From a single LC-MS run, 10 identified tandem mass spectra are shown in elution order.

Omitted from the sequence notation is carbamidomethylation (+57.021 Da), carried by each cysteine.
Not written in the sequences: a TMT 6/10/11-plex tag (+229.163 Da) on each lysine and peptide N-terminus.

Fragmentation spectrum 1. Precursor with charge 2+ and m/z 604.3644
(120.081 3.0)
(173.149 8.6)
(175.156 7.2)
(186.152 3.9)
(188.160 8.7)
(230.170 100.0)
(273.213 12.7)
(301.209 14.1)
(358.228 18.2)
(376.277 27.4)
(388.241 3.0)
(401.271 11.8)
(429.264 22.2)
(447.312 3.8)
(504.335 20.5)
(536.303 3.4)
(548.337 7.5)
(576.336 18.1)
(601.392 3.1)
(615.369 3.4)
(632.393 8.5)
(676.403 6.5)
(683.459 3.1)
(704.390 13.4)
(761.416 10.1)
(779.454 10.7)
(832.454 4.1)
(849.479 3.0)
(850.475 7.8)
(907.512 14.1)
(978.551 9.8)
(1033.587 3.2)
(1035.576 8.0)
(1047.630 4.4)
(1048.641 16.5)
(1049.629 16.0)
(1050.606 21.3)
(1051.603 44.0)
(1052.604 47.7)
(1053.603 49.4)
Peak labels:
- 230.170: intact tag
- 376.277: y1
- 429.264: b3
- 504.335: y3
- 358.228: b2
- 576.336: b4
- 907.512: y7
- 301.209: b1
- 704.390: b5
- 273.213: a1
- 401.271: a3
- 779.454: y5
- 761.416: b6
- 632.393: y4
- 548.337: a4
- 832.454: b7
- 447.312: y2
- 615.369: y4-NH3
- 120.081: immonium F
Rank 1: AGAFQGAK - 99%
Molecular formula: C49[13C]8H92N12[15N]2O14; Monoisotopic mass: 1206.7127 Da; Bonds covered: 7 of 7; Species: Homo sapiens

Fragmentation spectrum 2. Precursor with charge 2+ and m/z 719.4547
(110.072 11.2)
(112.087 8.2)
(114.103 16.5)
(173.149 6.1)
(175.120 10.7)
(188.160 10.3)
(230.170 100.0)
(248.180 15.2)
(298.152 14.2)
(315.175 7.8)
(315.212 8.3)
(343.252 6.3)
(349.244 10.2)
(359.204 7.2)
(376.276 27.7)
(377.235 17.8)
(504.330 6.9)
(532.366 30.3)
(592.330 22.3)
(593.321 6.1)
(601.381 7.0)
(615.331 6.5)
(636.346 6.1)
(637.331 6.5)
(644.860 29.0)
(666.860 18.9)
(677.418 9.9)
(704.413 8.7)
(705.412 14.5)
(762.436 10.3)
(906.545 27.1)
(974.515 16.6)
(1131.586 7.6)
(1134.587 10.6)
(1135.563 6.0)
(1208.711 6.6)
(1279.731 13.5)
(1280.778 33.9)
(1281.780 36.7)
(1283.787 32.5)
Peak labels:
- 230.170: intact tag
- 532.366: y3
- 376.276: y1
- 906.545: b4
- 377.235: b1
- 349.244: a1
- 704.413: y5
Rank 1: FKGDGVK - 95%
Molecular formula: C58[13C]12H115N12[15N]3O16; Monoisotopic mass: 1436.8960 Da; Bonds covered: 4 of 6; Species: Homo sapiens

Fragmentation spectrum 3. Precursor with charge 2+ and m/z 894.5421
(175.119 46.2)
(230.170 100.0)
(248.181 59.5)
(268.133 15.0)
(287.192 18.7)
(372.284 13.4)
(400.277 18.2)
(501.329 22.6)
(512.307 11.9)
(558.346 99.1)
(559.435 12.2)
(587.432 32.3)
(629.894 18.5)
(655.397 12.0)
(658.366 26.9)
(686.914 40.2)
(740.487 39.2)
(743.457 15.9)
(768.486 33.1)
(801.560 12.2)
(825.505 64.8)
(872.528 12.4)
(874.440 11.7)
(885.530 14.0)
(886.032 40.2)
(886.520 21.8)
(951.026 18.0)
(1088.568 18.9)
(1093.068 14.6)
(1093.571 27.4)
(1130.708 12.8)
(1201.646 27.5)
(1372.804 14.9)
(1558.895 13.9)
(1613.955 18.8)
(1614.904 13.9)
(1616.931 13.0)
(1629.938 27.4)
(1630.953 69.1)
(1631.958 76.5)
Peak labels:
- 230.170: intact tag
- 175.119: y1
- 686.914: b8(2+)
- 886.032: prec-NH3(2+)
- 587.432: b1
- 1201.646: y10
- 658.366: y5
- 1088.568: y9
- 1613.955: b10
- 629.894: b7(2+)
- 743.457: b9(2+)
- 1372.804: b8
- 885.530: prec-H2O(2+)
- 1130.708: b6
- 559.435: a1
- 801.560: b3
- 874.440: y7
Rank 1: KLTISEQNIQR - 99%
Molecular formula: C72[13C]8H140N20[15N]2O23; Monoisotopic mass: 1787.0671 Da; Bonds covered: 9 of 10; Species: Homo sapiens

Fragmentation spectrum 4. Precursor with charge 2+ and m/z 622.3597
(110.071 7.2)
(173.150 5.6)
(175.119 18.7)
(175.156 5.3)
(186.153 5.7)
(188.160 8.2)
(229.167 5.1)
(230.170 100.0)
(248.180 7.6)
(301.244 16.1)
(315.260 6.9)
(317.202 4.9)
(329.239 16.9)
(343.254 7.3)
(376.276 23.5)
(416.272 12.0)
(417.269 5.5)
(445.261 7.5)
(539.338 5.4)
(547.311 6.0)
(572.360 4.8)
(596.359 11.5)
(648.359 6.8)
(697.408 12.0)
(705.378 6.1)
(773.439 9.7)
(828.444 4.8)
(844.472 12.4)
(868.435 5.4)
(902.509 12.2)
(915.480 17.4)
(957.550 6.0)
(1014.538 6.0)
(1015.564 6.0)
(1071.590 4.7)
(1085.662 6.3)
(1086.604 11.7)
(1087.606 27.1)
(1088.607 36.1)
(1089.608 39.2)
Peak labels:
- 230.170: intact tag
- 376.276: y1
- 915.480: y6
- 329.239: b1
- 301.244: a1
- 697.408: y4
- 416.272: b2
- 596.359: y3
- 648.359: b4
- 705.378: b5
- 547.311: b3
- 868.435: b6
- 539.338: y2
- 828.444: y5
Rank 1: VSMTGYK - 99%
Molecular formula: C50[13C]8H96N10[15N]2O15S; Monoisotopic mass: 1242.7048 Da; Bonds covered: 6 of 6; Species: Homo sapiens

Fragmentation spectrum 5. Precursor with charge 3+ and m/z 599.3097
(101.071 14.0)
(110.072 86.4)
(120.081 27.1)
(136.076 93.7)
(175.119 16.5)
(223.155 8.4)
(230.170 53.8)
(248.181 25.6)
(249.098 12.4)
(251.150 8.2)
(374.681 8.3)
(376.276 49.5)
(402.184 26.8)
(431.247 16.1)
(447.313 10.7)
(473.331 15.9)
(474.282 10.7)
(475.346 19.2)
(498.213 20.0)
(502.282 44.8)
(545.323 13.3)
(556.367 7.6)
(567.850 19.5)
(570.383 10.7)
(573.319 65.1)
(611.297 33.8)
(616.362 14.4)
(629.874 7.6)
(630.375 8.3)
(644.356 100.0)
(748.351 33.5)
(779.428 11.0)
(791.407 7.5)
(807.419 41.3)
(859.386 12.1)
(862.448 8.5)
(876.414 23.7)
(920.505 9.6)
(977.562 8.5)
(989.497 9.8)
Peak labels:
- 644.356: b5
- 136.076: immonium Y
- 110.072: immonium H
- 573.319: b4
- 230.170: intact tag
- 502.282: b3
- 807.419: b6
- 611.297: y4
- 748.351: y5
- 876.414: y6
- 498.213: y3
- 175.119: y1
- 431.247: b2
- 616.362: a5
- 101.071: immonium Q
- 545.323: a4
- 859.386: y6-NH3
- 779.428: a6
- 474.282: a3
- 989.497: y7
- 920.505: b7
- 223.155: int HL-CO
- 374.681: y5(2+)
- 251.150: int HL
Rank 1: SNAAAYLQHLCYR - 99%
Molecular formula: C76[13C]4H123N22[15N]O22S; Monoisotopic mass: 1794.9038 Da; Bonds covered: 10 of 12; Species: Homo sapiens

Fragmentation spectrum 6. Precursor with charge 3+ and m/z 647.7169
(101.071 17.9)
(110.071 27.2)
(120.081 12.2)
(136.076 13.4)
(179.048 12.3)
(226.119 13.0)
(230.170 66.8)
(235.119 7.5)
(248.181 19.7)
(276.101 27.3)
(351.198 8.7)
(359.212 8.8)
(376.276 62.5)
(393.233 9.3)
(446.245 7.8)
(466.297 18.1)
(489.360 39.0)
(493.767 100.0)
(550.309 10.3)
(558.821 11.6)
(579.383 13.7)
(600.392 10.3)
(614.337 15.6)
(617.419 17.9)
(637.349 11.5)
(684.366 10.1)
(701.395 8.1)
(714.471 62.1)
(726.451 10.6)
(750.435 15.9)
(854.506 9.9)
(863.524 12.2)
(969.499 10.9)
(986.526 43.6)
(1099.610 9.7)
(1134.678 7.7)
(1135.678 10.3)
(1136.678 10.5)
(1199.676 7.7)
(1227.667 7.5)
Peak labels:
- 493.767: b6(2+)
- 230.170: intact tag
- 376.276: y1
- 714.471: y4
- 986.526: b6
- 489.360: y2
- 617.419: y3
- 101.071: immonium Q
- 614.337: b8(2+)
- 226.119: int QP
- 969.499: b6-NH3
- 600.392: y3-NH3
- 550.309: b7(2+)
- 684.366: b3-NH3
- 1099.610: b7
- 351.198: b3(2+)
- 701.395: b3
- 1199.676: a8
- 1227.667: b8
Rank 1: RWEVADLQPQLK - 99%
Molecular formula: C83[13C]8H147N21[15N]2O23; Monoisotopic mass: 1940.1249 Da; Bonds covered: 7 of 11; Species: Homo sapiens

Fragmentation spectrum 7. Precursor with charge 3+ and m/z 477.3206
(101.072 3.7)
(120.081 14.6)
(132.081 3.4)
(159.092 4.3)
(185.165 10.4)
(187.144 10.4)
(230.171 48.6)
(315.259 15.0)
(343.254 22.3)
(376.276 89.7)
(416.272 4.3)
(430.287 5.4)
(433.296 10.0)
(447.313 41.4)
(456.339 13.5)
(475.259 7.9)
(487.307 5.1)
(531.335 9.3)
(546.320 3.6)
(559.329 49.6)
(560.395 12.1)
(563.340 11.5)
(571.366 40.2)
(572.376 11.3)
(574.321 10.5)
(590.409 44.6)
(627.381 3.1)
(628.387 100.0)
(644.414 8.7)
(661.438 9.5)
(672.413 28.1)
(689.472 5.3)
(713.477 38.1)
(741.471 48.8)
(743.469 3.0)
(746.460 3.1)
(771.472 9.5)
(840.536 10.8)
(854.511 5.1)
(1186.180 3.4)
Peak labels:
- 628.387: b4
- 376.276: y1
- 741.471: b5
- 230.171: intact tag
- 590.409: y3
- 571.366: b3
- 713.477: a5
- 343.254: b1
- 315.259: a1
- 456.339: b2
- 840.536: b6
- 689.472: y4
Rank 1: LIDGIVLTK - 99%
Molecular formula: C61[13C]8H122N12[15N]2O17; Monoisotopic mass: 1428.9321 Da; Bonds covered: 7 of 8; Species: Homo sapiens

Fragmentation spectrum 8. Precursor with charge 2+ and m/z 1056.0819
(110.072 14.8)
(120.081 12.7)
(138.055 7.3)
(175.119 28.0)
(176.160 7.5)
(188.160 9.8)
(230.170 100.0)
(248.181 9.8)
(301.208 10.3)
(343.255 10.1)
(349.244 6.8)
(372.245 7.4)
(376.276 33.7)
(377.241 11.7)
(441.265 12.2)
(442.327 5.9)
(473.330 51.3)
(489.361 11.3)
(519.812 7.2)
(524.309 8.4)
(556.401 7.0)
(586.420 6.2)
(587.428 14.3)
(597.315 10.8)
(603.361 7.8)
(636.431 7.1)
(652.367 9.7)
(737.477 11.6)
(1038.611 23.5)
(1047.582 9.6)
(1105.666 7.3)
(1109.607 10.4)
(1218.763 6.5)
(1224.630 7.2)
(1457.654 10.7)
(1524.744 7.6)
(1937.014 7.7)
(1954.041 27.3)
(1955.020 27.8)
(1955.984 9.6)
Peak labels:
- 230.170: intact tag
- 175.119: y1
- 587.428: b1
- 120.081: immonium F
- 1047.582: prec-NH3(2+)
- 1524.744: y12
- 1105.666: b5
- 1218.763: b6
Rank 1: KFLEELLTTQCDR - 90%
Molecular formula: C87[13C]8H157N21[15N]2O28S; Monoisotopic mass: 2110.1498 Da; Bonds covered: 4 of 12; Species: Homo sapiens

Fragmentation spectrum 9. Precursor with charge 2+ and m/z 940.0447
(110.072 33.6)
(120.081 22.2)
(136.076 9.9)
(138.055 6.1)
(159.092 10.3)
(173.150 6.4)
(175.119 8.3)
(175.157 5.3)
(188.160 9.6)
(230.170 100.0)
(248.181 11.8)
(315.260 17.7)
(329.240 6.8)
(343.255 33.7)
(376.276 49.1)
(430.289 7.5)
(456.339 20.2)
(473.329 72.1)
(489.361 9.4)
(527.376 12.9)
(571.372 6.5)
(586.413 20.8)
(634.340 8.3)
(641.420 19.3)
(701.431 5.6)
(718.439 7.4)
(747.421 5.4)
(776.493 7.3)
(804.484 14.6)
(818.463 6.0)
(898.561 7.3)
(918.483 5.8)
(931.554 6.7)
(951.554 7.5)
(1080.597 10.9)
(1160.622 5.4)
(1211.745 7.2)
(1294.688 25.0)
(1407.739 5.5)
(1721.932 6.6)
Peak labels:
- 230.170: intact tag
- 376.276: y1
- 120.081: immonium F
- 634.340: b3
- 931.554: b6
- 818.463: b5
- 747.421: b4
Rank 1: QFELALQLAEMK - 90%
Molecular formula: C80[13C]8H145N17[15N]2O23S; Monoisotopic mass: 1878.0691 Da; Bonds covered: 5 of 11; Species: Homo sapiens
Looks chimeric with: LLANYFEVDIPK (2+, m/z 940.55): b2 456.339, y2 473.329, b3 527.376, y3 586.413, b4 641.420, b5 804.484, b6 951.554, b7 1080.597, b9 1294.688

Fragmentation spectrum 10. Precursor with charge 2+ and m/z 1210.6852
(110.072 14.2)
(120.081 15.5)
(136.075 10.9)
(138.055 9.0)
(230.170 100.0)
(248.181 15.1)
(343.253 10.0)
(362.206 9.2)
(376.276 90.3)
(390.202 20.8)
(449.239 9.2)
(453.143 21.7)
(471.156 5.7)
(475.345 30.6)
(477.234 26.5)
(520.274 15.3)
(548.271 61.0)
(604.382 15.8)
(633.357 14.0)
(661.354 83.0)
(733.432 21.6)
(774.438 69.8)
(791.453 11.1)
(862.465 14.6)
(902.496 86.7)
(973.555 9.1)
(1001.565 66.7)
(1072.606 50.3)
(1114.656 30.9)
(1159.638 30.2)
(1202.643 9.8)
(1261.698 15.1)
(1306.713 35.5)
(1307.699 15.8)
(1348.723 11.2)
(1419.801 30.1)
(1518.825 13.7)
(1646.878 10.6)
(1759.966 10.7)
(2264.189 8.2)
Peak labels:
- 230.170: intact tag
- 376.276: y1
- 902.496: b6
- 661.354: b4
- 774.438: b5
- 1001.565: b7
- 548.271: b3
- 1072.606: y7
- 1306.713: y9
- 1114.656: b8
- 475.345: y2
- 1159.638: y8
- 1419.801: y10
- 477.234: b2
- 733.432: y4
- 390.202: b1
- 604.382: y3
- 120.081: immonium F
- 520.274: a3
- 1261.698: b9
- 862.465: y5
- 633.357: a4
- 449.239: a2
- 362.206: a1
Rank 1: CSALLQVIFSPLEEEVK - 99%
Molecular formula: C104[13C]8H184N22[15N]2O32S; Monoisotopic mass: 2419.3438 Da; Bonds covered: 15 of 16

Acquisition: Sampled organism(s): Homo sapiens. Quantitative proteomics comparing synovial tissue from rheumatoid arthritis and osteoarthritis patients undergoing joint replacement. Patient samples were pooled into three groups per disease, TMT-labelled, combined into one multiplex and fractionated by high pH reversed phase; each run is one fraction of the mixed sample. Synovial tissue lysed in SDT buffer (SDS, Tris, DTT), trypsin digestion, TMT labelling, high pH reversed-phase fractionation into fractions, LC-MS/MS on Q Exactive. Sample details: run type: fraction series; material: synovial tissue; mixed groups: rheumatoid arthritis pools and osteoarthritis pools; extract: high pH reversed-phase peptide fraction. Protease for the digest: trypsin. Instrument: Q Exactive; fragmentation: HCD.